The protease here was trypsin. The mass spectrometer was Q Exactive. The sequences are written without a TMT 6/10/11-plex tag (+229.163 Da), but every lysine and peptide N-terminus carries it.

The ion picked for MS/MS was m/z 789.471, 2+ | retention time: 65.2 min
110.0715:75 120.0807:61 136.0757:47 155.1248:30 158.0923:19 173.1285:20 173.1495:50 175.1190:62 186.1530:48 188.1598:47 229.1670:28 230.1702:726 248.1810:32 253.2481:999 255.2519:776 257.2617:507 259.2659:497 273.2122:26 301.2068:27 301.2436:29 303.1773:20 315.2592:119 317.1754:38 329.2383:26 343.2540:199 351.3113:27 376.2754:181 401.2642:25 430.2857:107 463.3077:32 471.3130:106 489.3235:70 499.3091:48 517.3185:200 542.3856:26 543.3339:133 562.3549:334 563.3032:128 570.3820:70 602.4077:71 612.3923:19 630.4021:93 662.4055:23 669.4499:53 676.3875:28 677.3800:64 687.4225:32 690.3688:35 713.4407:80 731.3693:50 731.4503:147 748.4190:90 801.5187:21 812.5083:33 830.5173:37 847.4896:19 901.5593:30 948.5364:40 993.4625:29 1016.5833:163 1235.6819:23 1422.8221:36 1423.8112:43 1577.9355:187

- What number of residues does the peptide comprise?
  A total of 10 residues.

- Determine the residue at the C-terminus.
  Lysine, K.

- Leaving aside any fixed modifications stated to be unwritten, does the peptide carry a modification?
  No, none.

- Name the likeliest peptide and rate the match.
  LSSITVADWK
Chance of being right: 99%

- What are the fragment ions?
  y1 at 376.2754; y2 at 562.3549; y3 at 677.3800; y4 at 748.4190; y5 at 847.4896; y6 at 948.5364; y9 at 1235.6819; b1 at 343.2540; b2 at 430.2857; b3 at 517.3185; b4 at 630.4021; b5 at 731.4503; b6 at 830.5173; b7 at 901.5593; b8 at 1016.5833; b3-H2O at 499.3091; b4-H2O at 612.3923; b5-H2O at 713.4407; b6-H2O at 812.5083; a1 at 315.2592; a3 at 489.3235; a4 at 602.4077; precursor at 1577.9355; whole tag at 230.1702

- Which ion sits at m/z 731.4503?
  That's b5 at m/z 731.4503, in other words the first 5 residues (LSSIT), charge 1+.